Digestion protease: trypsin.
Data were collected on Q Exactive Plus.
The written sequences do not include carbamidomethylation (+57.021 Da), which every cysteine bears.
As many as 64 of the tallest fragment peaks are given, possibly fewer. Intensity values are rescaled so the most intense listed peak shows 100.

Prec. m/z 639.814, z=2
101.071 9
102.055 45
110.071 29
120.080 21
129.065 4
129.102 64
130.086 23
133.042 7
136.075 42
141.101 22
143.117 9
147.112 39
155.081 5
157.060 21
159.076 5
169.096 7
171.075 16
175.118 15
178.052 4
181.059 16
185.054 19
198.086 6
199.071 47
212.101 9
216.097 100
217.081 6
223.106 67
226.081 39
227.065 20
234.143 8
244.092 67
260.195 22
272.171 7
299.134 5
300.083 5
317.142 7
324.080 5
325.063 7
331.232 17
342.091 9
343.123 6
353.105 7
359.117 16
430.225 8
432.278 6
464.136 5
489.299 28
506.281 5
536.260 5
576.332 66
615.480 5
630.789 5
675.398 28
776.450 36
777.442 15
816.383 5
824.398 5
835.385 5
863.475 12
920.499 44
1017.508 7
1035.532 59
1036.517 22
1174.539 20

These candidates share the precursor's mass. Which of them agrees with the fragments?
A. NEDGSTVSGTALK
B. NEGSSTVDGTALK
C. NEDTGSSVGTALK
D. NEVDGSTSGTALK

Best fit: A

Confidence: very strong
Identified fragments:
ion	m/z
y1	147.11
y2	260.20
y3	331.23
y4	432.28
y5	489.30
y6	576.33
y7	675.40
y8	776.45
y9	863.48
y10	920.50
y11	1035.53
b2	244.09
b3	359.12
y1-18	129.10
y1-17	130.09
y11-18	1017.51
b2-18	226.08
b2-17	227.07
b3-17	342.09
a2	216.10
int GT	159.08
int SGTA	317.14
imm E	102.06